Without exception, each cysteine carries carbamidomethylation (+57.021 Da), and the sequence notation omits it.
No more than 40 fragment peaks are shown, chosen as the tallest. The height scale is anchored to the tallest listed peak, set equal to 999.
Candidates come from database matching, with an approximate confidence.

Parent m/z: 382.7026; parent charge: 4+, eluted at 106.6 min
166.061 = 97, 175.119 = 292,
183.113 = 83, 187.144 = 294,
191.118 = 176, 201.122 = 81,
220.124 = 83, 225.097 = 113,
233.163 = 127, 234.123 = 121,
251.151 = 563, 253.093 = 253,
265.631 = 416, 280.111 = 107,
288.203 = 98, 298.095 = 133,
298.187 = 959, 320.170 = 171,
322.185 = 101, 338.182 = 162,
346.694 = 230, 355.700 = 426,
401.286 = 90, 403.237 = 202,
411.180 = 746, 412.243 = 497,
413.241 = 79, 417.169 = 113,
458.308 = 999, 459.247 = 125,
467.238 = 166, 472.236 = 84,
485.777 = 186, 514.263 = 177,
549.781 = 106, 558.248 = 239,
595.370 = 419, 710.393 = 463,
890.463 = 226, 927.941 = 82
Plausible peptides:
1) LHCFFIDHGLLR (prob. 99%)
Chemical formula: C71H106N20O16S; Theoretical neutral mass: 1526.7816 Da; Precursor error: -0.2 ppm; Matched intensity: 69%; From protein: GMP synthase [glutamine-hydrolyzing] (guaA, O66601); Organism: Aquifex aeolicus; Order not fixed by the main ion series: none
Peaks accounted for:
175.119  y1
225.097  int DH-CO
251.151  b2
253.093  int DH
288.203  y2
298.095  int HC
298.187  y5++
346.694  y6-H2O++
355.700  y6++
401.286  y3
403.237  y7-H2O++
411.180  b3
412.243  y7++
458.308  y4
472.236  y11+++
485.777  y8++
558.248  b4
595.370  y5
710.393  y6

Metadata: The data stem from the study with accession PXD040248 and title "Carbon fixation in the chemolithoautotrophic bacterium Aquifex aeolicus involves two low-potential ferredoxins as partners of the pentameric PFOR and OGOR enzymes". This sample is of Aquifex aeolicus origin. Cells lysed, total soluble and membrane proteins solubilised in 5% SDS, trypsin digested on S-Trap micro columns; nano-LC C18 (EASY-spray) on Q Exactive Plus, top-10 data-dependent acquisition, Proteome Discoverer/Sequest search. Recorded for this sample: strain: VF5; material: cells; medium: SME mineral medium with H2/CO2 and thiosulfate; time: late exponential phase; extract: soluble fraction. Proteolysis: trypsin. The fragments were produced by HCD.